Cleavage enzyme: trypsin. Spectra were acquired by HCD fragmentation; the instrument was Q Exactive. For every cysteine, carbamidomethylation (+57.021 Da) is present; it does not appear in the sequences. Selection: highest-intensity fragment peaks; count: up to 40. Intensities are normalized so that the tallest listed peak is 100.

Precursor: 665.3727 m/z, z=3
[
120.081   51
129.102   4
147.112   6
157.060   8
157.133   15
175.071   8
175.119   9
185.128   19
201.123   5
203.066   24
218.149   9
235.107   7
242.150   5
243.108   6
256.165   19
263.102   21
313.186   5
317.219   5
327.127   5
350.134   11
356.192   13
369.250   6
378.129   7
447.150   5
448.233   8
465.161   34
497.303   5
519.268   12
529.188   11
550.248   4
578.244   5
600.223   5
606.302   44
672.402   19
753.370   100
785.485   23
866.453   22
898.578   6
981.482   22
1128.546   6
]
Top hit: ALALQPDNSDAIINQLVAK
Probability: 99%
Other possibilities: none close
Mods: none; Chemical formula: C87H148N24O29; Monoisotopic mass: 1993.0844 Da; Intensity explained: 30%; Bond coverage: 10 of 18
Fragment ions:
* 147.112 = y1+
* 218.149 = y2+
* 317.219 = y3+
* 672.402 = y6+
* 785.485 = y7+
* 898.578 = y8+
* 185.128 = b2+
* 256.165 = b3+
* 369.250 = b4+
* 497.303 = b5+
* 129.102 = y1-H2O+
* 201.123 = y2-NH3+
* 157.133 = a2+
* 313.186 = ALQ internal
* 327.127 = PDN internal
* 356.192 = INQ internal
* 529.188 = PDNSD internal
* 600.223 = PDNSDA internal